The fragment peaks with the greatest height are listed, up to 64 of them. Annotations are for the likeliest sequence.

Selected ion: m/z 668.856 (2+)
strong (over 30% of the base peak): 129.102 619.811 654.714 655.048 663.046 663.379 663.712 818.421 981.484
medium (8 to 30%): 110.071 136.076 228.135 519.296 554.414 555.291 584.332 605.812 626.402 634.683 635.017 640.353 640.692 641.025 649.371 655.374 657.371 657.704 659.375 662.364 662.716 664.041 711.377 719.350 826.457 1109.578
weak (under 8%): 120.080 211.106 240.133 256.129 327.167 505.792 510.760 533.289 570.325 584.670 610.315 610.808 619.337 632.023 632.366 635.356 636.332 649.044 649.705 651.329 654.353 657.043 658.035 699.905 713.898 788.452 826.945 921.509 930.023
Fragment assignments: y5 = 533.289 | y7 +GE = 719.350 | y8 +V = 818.421 | y9 +Y = 981.484 | y10 +K = 1109.578 | y10++ = 555.291 | b2 +VQ = 228.135 | b4 +KY = 519.296 | b11++ = 610.315 | y11-NH3++ = 610.808 | b2-NH3 = 211.106 | b6-H2O = 657.371 | imm. Y = 136.076
Top hit: VQKYVGEGARMV
Match probability: 99%
Chemical formula: C58H97N17O17S; Share of listed intensity explained: 21%; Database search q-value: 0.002; Protein match: 26S proteasome regulatory subunit 7 (PSMC2, P35998); Residues: 246-257; Protein's organism: Homo sapiens; Precursor neutral mass: 1335.697 Da; Order taken from the database: V1-Q2, G6-E7, G8-M11

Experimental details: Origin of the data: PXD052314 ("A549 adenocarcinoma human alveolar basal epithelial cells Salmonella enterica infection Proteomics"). Species listed for the study: Escherichia coli and Homo sapiens. Keep in mind that nobody digested this sample with a protease before measuring it. Recorded with HCD fragmentation (instrument: Orbitrap Exploris 480).